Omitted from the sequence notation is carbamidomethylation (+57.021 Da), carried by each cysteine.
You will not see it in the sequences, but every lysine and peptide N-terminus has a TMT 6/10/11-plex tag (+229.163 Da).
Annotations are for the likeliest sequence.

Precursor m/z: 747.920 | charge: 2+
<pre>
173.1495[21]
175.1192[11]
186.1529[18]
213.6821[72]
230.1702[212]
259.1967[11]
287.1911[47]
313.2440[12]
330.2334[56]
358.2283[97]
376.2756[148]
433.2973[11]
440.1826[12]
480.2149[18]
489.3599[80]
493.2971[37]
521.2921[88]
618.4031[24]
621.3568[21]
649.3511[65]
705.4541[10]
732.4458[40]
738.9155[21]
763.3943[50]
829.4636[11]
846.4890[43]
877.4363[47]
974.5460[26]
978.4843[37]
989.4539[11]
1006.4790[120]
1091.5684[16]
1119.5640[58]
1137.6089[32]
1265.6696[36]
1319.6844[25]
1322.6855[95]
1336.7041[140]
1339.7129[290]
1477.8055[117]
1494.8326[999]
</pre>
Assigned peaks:
| m/z | ion |
|---|---|
| 230.17 | tag ion |
| 259.20 | a1 |
| 287.19 | b1 |
| 330.23 | a2 |
| 358.23 | b2 |
| 376.28 | y1 |
| 489.36 | y2 |
| 493.30 | a3 |
| 521.29 | b3 |
| 618.40 | y3 |
| 621.36 | a4 |
| 649.35 | b4 |
| 732.45 | y4 |
| 738.92 | prec-H2O^2 |
| 763.39 | b5 |
| 829.46 | y5-NH3 |
| 846.49 | y5 |
| 877.44 | b6 |
| 974.55 | y6 |
| 978.48 | a7 |
| 989.45 | b7-NH3 |
| 1006.48 | b7 |
| 1091.57 | a8 |
| 1119.56 | b8 |
| 1137.61 | y7 |
| 1494.83 | prec |
First choice: GAYQNNEIK [secure]
Protein: Apolipoprotein B-100 (APOB, P04114)
Protein positions: 1829-1837
Precursor neutral mass: 1493.825 Da

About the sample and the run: Organism(s): Homo sapiens. Conditions of this sample: material: esophageal biopsy; multiplexed: Barrett's esophagus, paired adjacent normal and non-Barrett's control biopsies. For digestion, trypsin was used. The instrument used was Q Exactive HF-X. These are deconvoluted peaks, so an ion of higher charge, the precursor included, can appear at its 1+ m/z.